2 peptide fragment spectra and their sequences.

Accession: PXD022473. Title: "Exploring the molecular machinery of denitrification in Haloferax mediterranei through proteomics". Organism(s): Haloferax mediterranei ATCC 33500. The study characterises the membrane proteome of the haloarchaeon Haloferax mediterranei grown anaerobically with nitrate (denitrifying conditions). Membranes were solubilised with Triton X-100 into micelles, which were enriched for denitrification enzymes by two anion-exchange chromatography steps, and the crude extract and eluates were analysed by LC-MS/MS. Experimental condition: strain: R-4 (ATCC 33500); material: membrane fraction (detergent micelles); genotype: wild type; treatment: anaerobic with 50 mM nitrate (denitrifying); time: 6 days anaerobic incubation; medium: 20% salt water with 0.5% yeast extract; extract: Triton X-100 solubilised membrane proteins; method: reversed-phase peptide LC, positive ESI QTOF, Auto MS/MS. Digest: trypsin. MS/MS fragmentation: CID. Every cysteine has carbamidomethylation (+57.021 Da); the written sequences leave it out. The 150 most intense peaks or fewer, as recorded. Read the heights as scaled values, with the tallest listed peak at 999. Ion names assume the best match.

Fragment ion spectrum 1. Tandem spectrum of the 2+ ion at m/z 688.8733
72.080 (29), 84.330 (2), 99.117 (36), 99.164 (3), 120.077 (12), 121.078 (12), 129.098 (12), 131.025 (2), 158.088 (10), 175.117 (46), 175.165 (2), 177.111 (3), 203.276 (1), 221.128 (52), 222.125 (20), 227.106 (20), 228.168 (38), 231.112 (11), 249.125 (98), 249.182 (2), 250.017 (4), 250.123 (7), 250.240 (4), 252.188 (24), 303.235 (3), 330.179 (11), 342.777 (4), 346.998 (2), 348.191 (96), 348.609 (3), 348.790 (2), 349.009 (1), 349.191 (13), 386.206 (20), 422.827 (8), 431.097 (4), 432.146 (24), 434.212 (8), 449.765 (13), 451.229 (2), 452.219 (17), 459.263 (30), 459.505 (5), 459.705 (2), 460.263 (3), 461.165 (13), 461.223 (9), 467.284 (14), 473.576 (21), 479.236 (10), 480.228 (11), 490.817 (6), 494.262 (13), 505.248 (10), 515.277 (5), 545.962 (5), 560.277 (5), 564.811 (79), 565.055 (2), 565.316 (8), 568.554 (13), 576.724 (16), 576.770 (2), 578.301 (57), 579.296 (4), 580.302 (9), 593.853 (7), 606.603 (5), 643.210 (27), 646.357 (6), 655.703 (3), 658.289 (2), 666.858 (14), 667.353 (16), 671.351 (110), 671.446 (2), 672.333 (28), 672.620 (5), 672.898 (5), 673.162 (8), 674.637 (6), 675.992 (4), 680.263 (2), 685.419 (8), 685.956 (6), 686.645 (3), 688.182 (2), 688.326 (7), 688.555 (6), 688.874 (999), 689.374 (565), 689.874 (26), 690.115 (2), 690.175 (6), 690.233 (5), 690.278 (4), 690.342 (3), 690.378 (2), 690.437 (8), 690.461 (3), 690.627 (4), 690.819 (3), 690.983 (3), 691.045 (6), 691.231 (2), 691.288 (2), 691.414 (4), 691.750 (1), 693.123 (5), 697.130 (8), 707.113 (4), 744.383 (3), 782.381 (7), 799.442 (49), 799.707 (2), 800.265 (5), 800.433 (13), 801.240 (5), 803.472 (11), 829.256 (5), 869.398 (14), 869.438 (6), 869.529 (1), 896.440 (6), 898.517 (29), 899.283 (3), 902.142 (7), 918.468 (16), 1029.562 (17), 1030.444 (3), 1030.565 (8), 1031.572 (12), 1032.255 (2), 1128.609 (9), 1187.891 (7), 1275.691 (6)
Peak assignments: 175.12 -> y1 +R | 459.26 -> y4 +GVQ | 671.35 -> y6 +PD | 799.44 -> y7 +K | 898.52 -> y8 +V | 449.77 -> y8++ | 1029.56 -> y9 +M | 515.28 -> y9++ | 1128.61 -> y10 +V | 564.81 -> y10++ | 1275.69 -> y11 +F | 249.13 -> b2 +TF | 348.19 -> b3 +V | 479.24 -> b4 +M | 578.30 -> b5 +V | 918.47 -> b8 +KPD | 231.11 -> b2-H2O | 330.18 -> b3-H2O | 461.22 -> b4-H2O | 451.23 -> b8-NH3++ | 221.13 -> a2 | 688.87 -> p++ | 72.08 -> imm V | 460.26 -> y4 13C | 565.32 -> y10++ 13C | 689.37 -> p++ 13C | 689.87 -> p++ 13C2 | 1030.57 -> y9 13C
Proposed peptide: TFVMVKPDGVQR 99%

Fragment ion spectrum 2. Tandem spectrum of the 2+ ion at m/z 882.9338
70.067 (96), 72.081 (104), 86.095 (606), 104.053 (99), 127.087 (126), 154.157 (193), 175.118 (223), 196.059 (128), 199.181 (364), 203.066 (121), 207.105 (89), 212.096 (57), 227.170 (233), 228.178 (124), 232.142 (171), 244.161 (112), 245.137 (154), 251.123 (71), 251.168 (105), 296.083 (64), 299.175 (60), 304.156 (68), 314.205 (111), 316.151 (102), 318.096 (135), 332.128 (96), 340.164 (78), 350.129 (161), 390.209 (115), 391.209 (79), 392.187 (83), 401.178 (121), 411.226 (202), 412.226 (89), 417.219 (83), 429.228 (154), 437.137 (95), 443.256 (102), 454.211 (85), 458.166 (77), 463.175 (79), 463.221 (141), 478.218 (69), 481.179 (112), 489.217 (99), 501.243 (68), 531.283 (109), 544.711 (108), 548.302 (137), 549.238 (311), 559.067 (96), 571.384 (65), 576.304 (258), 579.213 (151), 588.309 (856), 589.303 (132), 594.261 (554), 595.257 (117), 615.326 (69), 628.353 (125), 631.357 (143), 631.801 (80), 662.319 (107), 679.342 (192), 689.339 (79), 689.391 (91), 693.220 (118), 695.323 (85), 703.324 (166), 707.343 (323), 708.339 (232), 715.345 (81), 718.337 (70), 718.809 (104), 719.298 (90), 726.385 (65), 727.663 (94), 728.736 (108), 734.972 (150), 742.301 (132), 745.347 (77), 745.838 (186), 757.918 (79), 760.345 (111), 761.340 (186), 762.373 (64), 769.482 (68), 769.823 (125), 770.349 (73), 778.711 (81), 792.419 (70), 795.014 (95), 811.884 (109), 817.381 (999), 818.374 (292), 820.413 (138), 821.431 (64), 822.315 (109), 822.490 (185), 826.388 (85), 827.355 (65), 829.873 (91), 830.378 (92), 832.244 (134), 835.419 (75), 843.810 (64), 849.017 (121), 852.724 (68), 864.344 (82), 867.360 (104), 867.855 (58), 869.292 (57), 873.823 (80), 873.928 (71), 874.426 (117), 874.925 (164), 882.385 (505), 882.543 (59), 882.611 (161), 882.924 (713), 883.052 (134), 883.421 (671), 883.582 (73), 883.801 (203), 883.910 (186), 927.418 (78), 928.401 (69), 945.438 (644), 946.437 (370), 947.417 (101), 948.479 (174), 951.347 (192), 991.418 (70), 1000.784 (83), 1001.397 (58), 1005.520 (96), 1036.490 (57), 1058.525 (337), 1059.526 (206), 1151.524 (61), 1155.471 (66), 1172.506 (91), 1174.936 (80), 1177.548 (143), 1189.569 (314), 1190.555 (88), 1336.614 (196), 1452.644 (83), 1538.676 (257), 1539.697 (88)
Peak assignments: 175.12 -> y1 +R | 232.14 -> y2 +G | 390.21 -> y4 +GT | 588.31 -> y6 +PT | 703.32 -> y7 +D | 760.35 -> y8 +G | 817.38 -> y9 +G | 945.44 -> y10 +Q | 1058.53 -> y11 +I | 1189.57 -> y12 +M | 1336.61 -> y13 +F | 1538.68 -> y15 +SD | 826.39 -> y16++ +I | 227.17 -> b2 +II | 314.21 -> b3 +S | 429.23 -> b4 +D | 576.30 -> b5 +F | 707.34 -> b6 +M | 820.41 -> b7 +I | 948.48 -> b8 +Q | 1005.52 -> b9 +G | 1177.55 -> b11 +GD | 927.42 -> y10-H2O | 928.40 -> y10-NH3 | 761.34 -> y15-NH3++ | 411.23 -> b4-H2O | 689.34 -> b6-H2O | 199.18 -> a2 | 548.30 -> a5 | 679.34 -> a6 | 873.93 -> p-H2O++ | 874.43 -> p-NH3++ | 882.92 -> p++ | 203.07 -> int. SD | 316.15 -> int. ISD | 70.07 -> imm P | 86.10 -> imm L/I | 104.05 -> imm M | 412.23 -> b4-H2O 13C | 874.93 -> p-NH3++ 13C | 883.42 -> p++ 13C | 946.44 -> y10 13C | 1059.53 -> y11 13C
Proposed peptide: IISDFMIQGGDPTGTGR 99%